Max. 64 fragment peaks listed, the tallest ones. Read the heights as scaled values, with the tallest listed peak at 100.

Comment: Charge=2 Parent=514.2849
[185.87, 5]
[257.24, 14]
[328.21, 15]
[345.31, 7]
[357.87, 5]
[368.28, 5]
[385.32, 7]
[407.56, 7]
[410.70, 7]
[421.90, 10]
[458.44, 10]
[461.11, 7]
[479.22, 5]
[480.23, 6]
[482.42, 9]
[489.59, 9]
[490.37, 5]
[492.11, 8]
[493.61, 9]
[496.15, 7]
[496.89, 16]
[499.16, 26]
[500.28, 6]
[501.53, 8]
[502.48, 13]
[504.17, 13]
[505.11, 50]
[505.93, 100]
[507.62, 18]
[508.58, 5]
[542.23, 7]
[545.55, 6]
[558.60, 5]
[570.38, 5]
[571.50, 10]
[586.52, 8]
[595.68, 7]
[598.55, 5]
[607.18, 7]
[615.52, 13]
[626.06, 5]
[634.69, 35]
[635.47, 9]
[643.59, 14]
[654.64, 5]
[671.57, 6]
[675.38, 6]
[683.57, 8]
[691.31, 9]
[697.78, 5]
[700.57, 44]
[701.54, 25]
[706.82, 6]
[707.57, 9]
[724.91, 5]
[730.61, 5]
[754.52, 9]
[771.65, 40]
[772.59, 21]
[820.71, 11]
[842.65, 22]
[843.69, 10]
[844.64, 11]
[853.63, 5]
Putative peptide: NAAAGGGALAVR (high)
Modified residues: none | Formula: C42H74N16O14 | Intensity explained: 45% | Bonds covered: 10 of 11 | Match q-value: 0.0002 | Neutral mass: 1026.555 Da
Fragment ions:
parent-18^2	505.11
y8	700.57
y9	771.65
b7	499.16
y8 13C	701.54
y10	842.65
y9 13C	772.59
b4	328.21
y7	643.59
b3	257.24
y10 13C	843.69
y10^2	421.90
y4	458.44
b7-17	482.42
b10	754.52
y6	586.52
b5	385.32
y3	345.31
b7 13C	500.28
b8	570.38
b11	853.63
b5-17	368.28

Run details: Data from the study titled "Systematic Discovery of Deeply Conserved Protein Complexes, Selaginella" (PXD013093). The material is from Selaginella moellendorffii. Experimental condition: run type: fraction series; material: green tissue; extract: native protein extract, size exclusion chromatography; fraction: SEC fraction 05. Proteins were digested with trypsin. MS/MS acquired on Orbitrap Fusion Lumos. Fragment masses are of low resolution, good to about 0.5 m/z.